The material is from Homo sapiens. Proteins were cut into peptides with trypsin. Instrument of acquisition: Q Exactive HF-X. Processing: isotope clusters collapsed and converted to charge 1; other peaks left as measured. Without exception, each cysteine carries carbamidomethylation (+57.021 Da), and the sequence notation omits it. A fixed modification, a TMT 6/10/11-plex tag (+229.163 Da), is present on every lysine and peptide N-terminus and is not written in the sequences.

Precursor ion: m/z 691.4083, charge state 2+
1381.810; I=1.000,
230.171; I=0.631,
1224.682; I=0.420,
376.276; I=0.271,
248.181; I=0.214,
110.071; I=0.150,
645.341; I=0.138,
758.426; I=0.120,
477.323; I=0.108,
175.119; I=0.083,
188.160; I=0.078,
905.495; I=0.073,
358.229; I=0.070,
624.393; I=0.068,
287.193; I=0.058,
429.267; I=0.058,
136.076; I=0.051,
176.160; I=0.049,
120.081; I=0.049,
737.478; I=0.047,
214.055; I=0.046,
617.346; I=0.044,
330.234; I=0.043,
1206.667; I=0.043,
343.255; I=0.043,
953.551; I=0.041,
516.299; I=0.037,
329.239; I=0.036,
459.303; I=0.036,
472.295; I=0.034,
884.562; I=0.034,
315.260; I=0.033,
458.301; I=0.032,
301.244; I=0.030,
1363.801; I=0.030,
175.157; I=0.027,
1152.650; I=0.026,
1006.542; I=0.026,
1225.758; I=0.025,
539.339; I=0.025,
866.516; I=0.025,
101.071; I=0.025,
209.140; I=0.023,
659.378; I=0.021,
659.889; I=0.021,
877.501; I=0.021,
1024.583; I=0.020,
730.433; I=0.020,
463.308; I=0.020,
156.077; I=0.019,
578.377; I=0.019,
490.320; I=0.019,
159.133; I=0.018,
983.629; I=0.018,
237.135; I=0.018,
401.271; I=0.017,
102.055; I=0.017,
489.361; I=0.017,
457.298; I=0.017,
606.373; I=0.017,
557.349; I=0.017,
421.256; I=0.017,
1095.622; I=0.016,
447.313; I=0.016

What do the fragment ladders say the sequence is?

The neutral mass of the precursor (m/z 691.4083, 2+) is 1380.802 Da.

y-ion ladder, read starting at the C-terminus, from H2O plus a proton (19.018):
y1 376.276: +357.258 = K(+229.16)
y2 477.323: +101.047 = T
y3 624.393: +147.070 = F
y4 737.478: +113.085 = L/I
y5 866.516: +129.038 = E
y6 953.551: +87.035 = S
y7 1024.583: +71.032 = A
y8 1095.622: +71.039 = A
MH+ - last y ion: 286.19 = G with the terminal +229.16

Here is the b series, read from the N-terminus and starting from a proton (1.007):
b1 287.193: +286.186 = G with the terminal +229.16
b2 358.229: +71.036 = A
b3 429.267: +71.038 = A
b4 516.299: +87.032 = S
b5 645.341: +129.042 = E
b6 758.426: +113.085 = L/I
b7 905.495: +147.069 = F
b8 1006.542: +101.047 = T
Final b -> MH+ less water: 357.26 = K(+229.16)

GAASELFTK is the matched peptide, and its calculated mass is 1380.802 Da. Note that the steps do not separate L from I.

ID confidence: secure, 99%
Ion assignments: 102.055 imm. E, 120.081 imm. F, 230.171 tag ion, 287.193 b1, 330.234 a2, 358.229 b2, 376.276 y1, 401.271 a3, 429.267 b3, 477.323 y2, 516.299 b4, 617.346 a5, 624.393 y3, 645.341 b5, 730.433 a6, 737.478 y4, 758.426 b6, 866.516 y5, 877.501 a7, 905.495 b7, 953.551 y6, 1006.542 b8, 1024.583 y7, 1095.622 y8, 1381.810 p